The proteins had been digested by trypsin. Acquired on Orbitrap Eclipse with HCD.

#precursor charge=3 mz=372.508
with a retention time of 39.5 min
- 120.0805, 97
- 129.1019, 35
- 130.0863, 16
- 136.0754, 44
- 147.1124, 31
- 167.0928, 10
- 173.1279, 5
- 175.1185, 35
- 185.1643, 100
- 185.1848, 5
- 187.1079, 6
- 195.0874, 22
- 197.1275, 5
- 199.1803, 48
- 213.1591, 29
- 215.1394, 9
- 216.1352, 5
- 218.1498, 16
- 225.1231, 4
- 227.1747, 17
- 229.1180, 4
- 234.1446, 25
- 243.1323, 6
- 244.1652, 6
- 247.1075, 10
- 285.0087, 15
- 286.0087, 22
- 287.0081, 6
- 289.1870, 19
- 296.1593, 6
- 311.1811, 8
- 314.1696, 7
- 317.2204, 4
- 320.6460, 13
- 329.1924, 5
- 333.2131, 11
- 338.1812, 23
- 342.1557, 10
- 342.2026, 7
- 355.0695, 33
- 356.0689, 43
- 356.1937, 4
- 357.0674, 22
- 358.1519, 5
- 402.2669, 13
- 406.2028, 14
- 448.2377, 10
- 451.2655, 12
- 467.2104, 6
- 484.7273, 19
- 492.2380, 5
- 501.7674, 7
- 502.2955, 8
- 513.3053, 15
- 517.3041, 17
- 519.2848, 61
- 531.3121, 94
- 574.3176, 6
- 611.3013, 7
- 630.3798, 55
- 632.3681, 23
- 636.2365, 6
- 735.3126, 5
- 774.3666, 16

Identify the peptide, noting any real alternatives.
FGHYYDVSK
Reliability: very high

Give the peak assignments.
y1 = 147.1124, y2 = 234.1446, y3 = 333.2131, y4 = 448.2377, y5 = 611.3013, y6 = 774.3666, y8++ = 484.7273, b3 = 342.1557, y1-H2O = 129.1019, y1-NH3 = 130.0863, y2-H2O = 216.1352, internal GHY = 358.1519, immonium F = 120.0805, immonium Y = 136.0754
Probable second peptide in the scan: LVEIAAK [z=2] - b2 = 213.1591, y2 = 218.1498, y3 = 289.1870, b3 = 342.2026, y5 = 531.3121, y6 = 630.3798